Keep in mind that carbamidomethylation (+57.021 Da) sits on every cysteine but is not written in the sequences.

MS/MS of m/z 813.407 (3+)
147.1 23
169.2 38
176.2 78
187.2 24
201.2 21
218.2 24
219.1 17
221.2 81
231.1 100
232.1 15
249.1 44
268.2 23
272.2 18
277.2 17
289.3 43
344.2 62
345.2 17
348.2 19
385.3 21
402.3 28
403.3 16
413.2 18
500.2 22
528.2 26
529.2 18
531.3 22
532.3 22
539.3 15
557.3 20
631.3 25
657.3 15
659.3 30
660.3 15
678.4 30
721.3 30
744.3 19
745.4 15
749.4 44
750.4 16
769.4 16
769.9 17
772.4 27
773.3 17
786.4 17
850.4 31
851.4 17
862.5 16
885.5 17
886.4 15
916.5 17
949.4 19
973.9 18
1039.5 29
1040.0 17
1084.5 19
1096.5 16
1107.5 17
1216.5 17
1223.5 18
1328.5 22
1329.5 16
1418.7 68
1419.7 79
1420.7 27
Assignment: FTLMDGAFHPVDSSAIAFEIAAK
Probability correct: 0.99
PTMs: none | Cleavages seen: 13 of 22 | Source protein: Elongation factor G 2 (fusA2, Q10W80) | Residues: 562-584 | Species: Trichodesmium erythraeum
Ions assigned: 147.1 = y1 +K; 218.2 = y2 +A; 289.3 = y3 +A; 402.3 = y4 +I; 531.3 = y5 +E; 678.4 = y6 +F; 749.4 = y7 +A; 862.5 = y8 +I; 1107.5 = y11 +SSA; 973.9 = y19^2; 1039.5 = y20^2 +M; 249.1 = b2 +FT; 1216.5 = b11; 201.2 = y2-NH3; 272.2 = y3-NH3; 385.3 = y4-NH3; 769.4 = y15-H2O^2; 231.1 = b2-H2O; 344.2 = b3-H2O; 657.3 = b12-H2O^2; 744.3 = b14-H2O^2; 221.2 = a2; 916.5 = y18^2 or y9-NH3; 1418.7 = b13 or y14; 750.4 = y7 13C

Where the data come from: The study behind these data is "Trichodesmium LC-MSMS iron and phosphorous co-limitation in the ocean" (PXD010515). Organism(s): Trichodesmium erythraeum IMS101. Sample conditions: strain: IMS101. The protease here was trypsin. Source instrument: Orbitrap Fusion. Low-resolution MS/MS; allow 0.5 m/z on fragment masses.